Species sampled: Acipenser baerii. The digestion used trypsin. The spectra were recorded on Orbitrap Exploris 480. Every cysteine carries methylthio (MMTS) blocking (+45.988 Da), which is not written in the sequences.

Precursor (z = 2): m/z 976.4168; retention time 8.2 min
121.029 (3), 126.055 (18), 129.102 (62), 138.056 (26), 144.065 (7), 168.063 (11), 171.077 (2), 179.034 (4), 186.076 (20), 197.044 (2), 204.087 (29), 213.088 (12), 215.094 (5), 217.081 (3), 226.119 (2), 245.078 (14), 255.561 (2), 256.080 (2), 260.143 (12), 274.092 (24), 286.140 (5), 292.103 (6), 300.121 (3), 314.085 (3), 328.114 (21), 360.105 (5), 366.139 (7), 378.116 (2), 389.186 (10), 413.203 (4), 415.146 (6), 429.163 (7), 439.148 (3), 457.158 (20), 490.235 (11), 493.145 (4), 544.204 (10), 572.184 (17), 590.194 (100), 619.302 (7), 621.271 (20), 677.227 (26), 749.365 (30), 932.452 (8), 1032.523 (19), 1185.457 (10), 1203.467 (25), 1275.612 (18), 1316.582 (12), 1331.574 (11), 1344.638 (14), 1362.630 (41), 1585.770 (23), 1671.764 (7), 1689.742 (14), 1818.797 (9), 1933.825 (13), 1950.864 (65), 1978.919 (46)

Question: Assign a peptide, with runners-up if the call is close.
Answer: MKETMKPSVENSPDDED, secure

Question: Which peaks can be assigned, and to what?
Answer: 213.088 internal-PD | 245.078 y2-H2O | 260.143 b2 | 300.121 internal-SPD | 328.114 internal-PDD | 360.105 y3-H2O | 378.116 y3 | 389.186 b3 | 413.203 internal-PSVE | 415.146 internal-SPDD | 457.158 internal-PDDE | 490.235 b4 | 493.145 y4 | 572.184 y5-H2O | 590.194 y5 | 621.271 b5 | 677.227 y6 | 749.365 b6 | 1032.523 b9 | 1185.457 y11-H2O | 1203.467 y11 | 1275.612 b11 | 1331.574 y12 | 1344.638 b12-H2O | 1362.630 b12 | 1671.764 b15-H2O | 1689.742 b15 | 1818.797 b16

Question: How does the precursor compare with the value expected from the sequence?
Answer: The calculated m/z comes out at 976.4166, for an error of +0.2 ppm.

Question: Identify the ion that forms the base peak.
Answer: That peak, m/z 590.194, is y5: the last 5 residues (PDDED), charge 1+.

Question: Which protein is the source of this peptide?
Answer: Uncharacterized protein (EOD39_18765, A0A444V020, Acipenser ruthenus), residues 123 to 139 (other genes whose proteins hold it: 2).

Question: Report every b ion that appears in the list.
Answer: b2, b3, b4, b5, b6, b9, b11, b12, b15 and b16.